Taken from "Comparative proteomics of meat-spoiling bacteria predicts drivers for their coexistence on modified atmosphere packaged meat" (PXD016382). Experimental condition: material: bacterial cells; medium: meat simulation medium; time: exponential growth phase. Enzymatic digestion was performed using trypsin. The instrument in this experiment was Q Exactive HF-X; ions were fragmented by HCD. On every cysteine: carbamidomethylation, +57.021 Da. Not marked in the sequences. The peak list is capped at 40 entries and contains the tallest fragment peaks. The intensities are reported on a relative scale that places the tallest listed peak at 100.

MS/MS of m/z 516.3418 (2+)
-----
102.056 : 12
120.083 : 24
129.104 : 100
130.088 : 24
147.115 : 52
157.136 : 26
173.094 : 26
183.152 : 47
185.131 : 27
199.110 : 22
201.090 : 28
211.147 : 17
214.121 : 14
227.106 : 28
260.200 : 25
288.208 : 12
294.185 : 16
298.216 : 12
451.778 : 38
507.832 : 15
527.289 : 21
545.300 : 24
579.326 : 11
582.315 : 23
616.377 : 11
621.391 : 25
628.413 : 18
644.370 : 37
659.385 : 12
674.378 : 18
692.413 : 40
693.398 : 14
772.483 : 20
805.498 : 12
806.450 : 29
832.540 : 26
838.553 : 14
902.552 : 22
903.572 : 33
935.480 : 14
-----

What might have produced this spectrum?
KAFQLALLK
Conf.: 0.99

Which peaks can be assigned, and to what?
immonium F (120.083), y1-H2O (129.104), y1-NH3 (130.088), y1 (147.115), y2 (260.200), int. LAL (298.216), prec-NH3++ (507.832), b7 (772.483), y7 (832.540), y8 (903.572)
Likely interfering peptide: KVSETVPIIM[+15.9949]LTAK, 3+, precursor 515.98. Ions: b5 (545.300), y5 (579.326), b6 (644.370), y6 (692.413), y7 (805.498), y8 (902.552)